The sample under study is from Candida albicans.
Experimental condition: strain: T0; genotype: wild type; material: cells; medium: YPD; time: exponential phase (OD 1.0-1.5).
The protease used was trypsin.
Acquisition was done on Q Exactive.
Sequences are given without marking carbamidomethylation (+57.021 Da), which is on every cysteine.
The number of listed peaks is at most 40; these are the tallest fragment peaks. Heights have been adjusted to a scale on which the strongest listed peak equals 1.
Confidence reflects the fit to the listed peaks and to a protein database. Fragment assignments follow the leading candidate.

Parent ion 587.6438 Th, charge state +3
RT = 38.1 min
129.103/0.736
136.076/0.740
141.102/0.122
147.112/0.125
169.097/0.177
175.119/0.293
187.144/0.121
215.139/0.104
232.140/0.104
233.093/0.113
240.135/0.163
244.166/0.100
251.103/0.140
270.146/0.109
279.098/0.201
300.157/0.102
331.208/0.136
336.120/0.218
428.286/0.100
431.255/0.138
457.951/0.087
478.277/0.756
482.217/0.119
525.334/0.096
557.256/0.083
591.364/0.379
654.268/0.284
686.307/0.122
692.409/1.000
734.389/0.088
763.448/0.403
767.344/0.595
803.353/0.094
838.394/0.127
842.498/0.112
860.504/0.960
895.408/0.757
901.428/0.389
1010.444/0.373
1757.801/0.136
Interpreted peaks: y1 +R at 175.119, y2 +G at 232.140, y3 +V at 331.208, y4 +F at 478.277, y5 +L at 591.364, y6 +T at 692.409, y7 +A at 763.448, y8 +P at 860.504, b9 at 901.428, y8-H2O at 842.498, internal-PA-CO at 141.102, internal-PA at 169.097, internal-TL-CO at 187.144, internal-TL at 215.139, internal-PAA at 240.135, internal-PAT at 270.146, internal-PAASTE at 557.256
Candidate peptides:
  SKPAASTEEPATLFVGR [98%]
Mods: none
Formula: C77H125N21O26
Monoisotopic mass: 1759.9105 Da
Cleavages seen: 8 of 16
From protein: RRM domain-containing protein (CAALFM_C100160CA, Q5AB84)
Position in protein: 158-174
Species: Candida albicans